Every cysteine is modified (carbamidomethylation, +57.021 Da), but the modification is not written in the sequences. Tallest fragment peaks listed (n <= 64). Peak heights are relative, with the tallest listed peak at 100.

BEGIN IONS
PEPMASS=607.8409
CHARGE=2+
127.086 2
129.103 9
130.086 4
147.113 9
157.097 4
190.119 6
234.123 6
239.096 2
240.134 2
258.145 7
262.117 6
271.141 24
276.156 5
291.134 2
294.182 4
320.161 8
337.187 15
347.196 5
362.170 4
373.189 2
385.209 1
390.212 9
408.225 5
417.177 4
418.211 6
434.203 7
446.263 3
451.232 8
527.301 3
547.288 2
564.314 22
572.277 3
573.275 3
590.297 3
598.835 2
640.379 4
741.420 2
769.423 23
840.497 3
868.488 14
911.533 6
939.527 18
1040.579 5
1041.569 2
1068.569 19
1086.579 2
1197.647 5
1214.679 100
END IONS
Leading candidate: RLQELEVAEK
P(correct): 0.99
Not ruled out: nothing close
Modified residues: none; Calculated mass: 1213.6667 Da; Explained intensity: 58%; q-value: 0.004; Protein match: Uncharacterized protein LOC113492191 (LOC113492191, A0A7E5VAN0); Position in protein: 125-134; Organism: Trichoplusia ni; Order not shown by the fragments: R1-L5
Explained peaks: 1214.679 is precursor, 769.423 is b6, 1068.569 is b9, 939.527 is b8, 868.488 is b7, 147.113 is y1, 129.103 is y1-H2O, 258.145 is y2-H2O, 911.533 is a8, 1040.579 is a9, 276.156 is y2, 347.196 is y3, 130.086 is y1-NH3, 640.379 is b5, 840.497 is a7, 446.263 is y4, 598.835 is precursor-H2O++

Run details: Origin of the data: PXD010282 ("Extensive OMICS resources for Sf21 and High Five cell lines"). The study's record names Spodoptera frugiperda and Trichoplusia ni. Sample details: strain: High Five; material: cells; extract: tryptic peptides, high pH reversed-phase prefractionated; method: MaxQuant Andromeda peak list, HCD FTMS. Peptides were produced with trypsin as the protease. Charge deconvolution was applied to those fragments whose charge was readable.